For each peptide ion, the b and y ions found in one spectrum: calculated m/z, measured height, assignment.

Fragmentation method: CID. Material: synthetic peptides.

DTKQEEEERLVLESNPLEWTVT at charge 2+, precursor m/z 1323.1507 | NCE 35
473.235=18 b4
506.261=77 y4
602.278=36 b5
635.304=50 y5
679.333=12 b11^2
731.321=43 b6
735.875=25 b12^2
748.388=26 y6
800.397=31 b13^2
845.440=251 y7
860.363=50 b7
893.473=50 y15^2
900.934=32 b15^2
949.461=65 b16^2
959.483=58 y8
989.406=105 b8
1006.003=101 b17^2
1022.515=53 y17^2
1046.515=90 y9
1070.524=775 b18^2
1087.037=14 y18^2
1145.507=255 b9
1163.563=905 b19^2
1175.558=100 y10
1215.113=405 y20^2
1258.591=265 b10
1265.637=983 y21^2
1288.642=130 y11
1357.659=999 b11
1387.710=20 y12
1470.743=808 b12
1500.794=10 y13
1599.786=890 b13
1656.896=142 y14
1686.818=279 b14
1785.938=150 y15
1800.861=707 b15
1897.914=31 b16
1914.981=67 y16

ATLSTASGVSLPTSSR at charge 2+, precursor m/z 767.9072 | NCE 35
262.151=16 y2
286.176=6 b3
349.183=11 y3
373.208=18 b4
450.231=15 y4
452.248=1 y9^2
474.256=19 b5
545.293=44 b6
547.283=999 y5
625.323=25 y13^2
632.325=41 b7
660.367=305 y6
681.865=118 y14^2
689.346=37 b8
732.389=14 y15^2
747.400=674 y7
788.415=136 b9
846.468=112 y8
875.447=119 b10
903.489=283 y9
988.531=193 b11
990.521=334 y10
1061.559=149 y11
1085.584=6 b12
1162.606=72 y12
1186.631=12 b13
1249.638=40 y13
1273.663=14 b14
1360.695=17 b15
1362.722=4 y14

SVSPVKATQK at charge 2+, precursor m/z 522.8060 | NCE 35
147.113=2 y1
187.108=74 b2
274.140=47 b3
275.171=20 y2
288.179=7 y5^2
335.200=7 b7^2
371.193=18 b4
376.219=28 y3
385.724=11 b8^2
386.240=274 y7^2
429.756=999 y8^2
447.256=59 y4
449.753=41 b9^2
470.261=37 b5
479.290=42 y9^2
575.351=128 y5
598.356=20 b6
669.393=22 b7
674.420=40 y6
770.441=27 b8
771.472=237 y7
858.504=210 y8
898.499=76 b9
957.573=1 y9

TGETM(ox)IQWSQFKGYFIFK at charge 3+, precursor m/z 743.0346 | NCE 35
288.119=96 b3
294.181=49 y2
359.202=8 y5^2
389.167=98 b4
407.265=27 y3
451.760=35 y7^2
525.295=108 y8^2
536.202=66 b5
554.334=28 y4
589.324=148 y9^2
632.840=588 y10^2
649.286=116 b6
725.880=863 y11^2
727.343=94 b12^2
774.419=156 y6
777.345=79 b7
789.909=851 y12^2
837.385=11 b14^2
846.451=999 y13^2
902.513=83 y7
910.919=18 b15^2
919.969=690 y14^2
963.424=96 b8
967.461=38 b16^2
1040.995=23 b17^2
1049.582=55 y8
1050.456=65 b9
1063.524=157 y17^2
1177.641=7 y9
1178.515=21 b10
1264.672=13 y10
1325.583=16 b11
1450.752=7 y11
1453.678=3 b12
1578.810=1 y12
1691.894=2 y13

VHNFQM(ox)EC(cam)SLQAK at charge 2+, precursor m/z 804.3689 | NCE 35
237.135=217 b2
346.208=71 y3
351.178=198 b3
387.174=22 b6^2
418.203=12 y7^2
459.293=65 y4
498.246=142 b4
546.325=168 y5
555.750=22 y9^2
575.226=29 b9^2
626.305=193 b5
629.284=40 y10^2
686.305=108 y11^2
695.798=71 b11^2
706.355=201 y6
731.316=127 b12^2
754.835=884 y12^2
773.340=851 b6
835.398=151 y7
902.383=92 b7
982.433=231 y8
1062.413=83 b8
1110.492=241 y9
1149.445=38 b9
1257.560=410 y10
1262.529=143 b10
1371.603=999 y11
1390.588=179 b11
1461.625=84 b12
1508.662=2 y12

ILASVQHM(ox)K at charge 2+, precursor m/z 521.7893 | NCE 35
147.113=2 y1
227.175=327 b2
280.136=7 y4^2
294.148=157 y2
298.213=69 b3
329.671=6 y5^2
373.187=49 y6^2
375.219=3 b7^2
385.245=43 b4
408.705=970 y7^2
431.207=133 y3
448.737=20 b8^2
465.247=374 y8^2
484.313=39 b5
559.266=165 y4
612.372=30 b6
658.334=148 y5
745.366=408 y6
749.430=145 b7
816.403=999 y7
896.466=60 b8
929.487=41 y8

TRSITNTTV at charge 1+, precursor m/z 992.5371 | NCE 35
320.182=99 y3
345.188=188 b3
458.272=155 b4
535.272=284 y5
559.320=103 b5
648.356=31 y6
673.363=588 b6
735.388=37 y7
774.410=435 b7
875.458=999 b8
891.489=383 y8